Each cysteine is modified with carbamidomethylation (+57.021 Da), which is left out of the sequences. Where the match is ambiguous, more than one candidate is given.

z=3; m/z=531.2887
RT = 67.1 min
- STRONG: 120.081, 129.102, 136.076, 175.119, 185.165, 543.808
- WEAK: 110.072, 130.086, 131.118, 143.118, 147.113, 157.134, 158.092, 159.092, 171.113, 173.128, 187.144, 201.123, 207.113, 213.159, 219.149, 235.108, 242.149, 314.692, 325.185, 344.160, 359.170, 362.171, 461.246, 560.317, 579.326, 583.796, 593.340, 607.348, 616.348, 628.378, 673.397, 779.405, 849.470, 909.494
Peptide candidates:
1) LQALPCSHIFHLR - uncertain
Measured neutral mass: 1590.844 Da
Ion assignments: 175.12 y1, 909.49 y7, 583.80 y9++, 242.15 b2, 158.09 y1-NH3, 110.07 immonium H, 120.08 immonium F

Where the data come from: Sample source (organism): Homo sapiens. Sample details: strain: MO3.13 oligodendroglial cell line; material: cells; treatment: untreated control; medium: DMEM high glucose with 10% FBS. Protease: trypsin. Instrument and fragmentation method: Q Exactive, HCD.